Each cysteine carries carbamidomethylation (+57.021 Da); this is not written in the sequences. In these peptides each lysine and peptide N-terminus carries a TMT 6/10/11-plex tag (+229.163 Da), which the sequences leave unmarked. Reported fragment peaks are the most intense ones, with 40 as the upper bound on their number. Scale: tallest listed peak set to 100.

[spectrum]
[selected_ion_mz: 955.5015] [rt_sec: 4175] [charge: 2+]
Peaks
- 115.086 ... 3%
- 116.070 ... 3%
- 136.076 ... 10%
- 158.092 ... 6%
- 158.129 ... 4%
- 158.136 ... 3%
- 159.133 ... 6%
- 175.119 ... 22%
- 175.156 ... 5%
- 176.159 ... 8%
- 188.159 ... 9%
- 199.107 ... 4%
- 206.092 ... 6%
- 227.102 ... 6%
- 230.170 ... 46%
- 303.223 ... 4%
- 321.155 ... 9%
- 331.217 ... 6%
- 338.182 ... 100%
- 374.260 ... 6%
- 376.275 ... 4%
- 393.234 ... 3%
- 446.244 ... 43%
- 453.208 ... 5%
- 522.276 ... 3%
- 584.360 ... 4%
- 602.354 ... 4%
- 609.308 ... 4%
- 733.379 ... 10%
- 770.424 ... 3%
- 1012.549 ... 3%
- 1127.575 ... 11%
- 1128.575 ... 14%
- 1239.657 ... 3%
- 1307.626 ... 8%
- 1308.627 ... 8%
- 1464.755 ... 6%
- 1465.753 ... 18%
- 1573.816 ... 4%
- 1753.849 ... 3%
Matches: {"TDPEKGEIEDYR": "90%"}
Mods: only the fixed ones
Elemental formula: C77[13C]8H134N18[15N]2O29
Intensity explained: 64%
From protein: Polyribonucleotide nucleotidyltransferase 1, mitochondrial (PNPT1, Q8TCS8)
Taxon: Homo sapiens
Observed mass: 1908.988 Da
Marked peaks:
- 136.076: imm Y
- 158.092: y1-NH3
- 175.119: y1
- 199.107: internal PE-CO
- 227.102: internal PE
- 230.170: intact tag
- 303.223: a1
- 321.155: y2-NH3
- 331.217: b1
- 338.182: y2
- 446.244: b2
- 453.208: y3
- 584.360: internal PEK
- 770.424: internal PEKGE
- 1464.755: y10

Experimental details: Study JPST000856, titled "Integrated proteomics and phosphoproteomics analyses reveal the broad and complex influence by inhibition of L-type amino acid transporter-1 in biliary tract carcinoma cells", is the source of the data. Sample source (organism): Homo sapiens. Experimental condition: strain: KKU-100; material: biliary tract cancer cells; extract: whole proteome. The sample was digested using trypsin. Instrument = Q Exactive.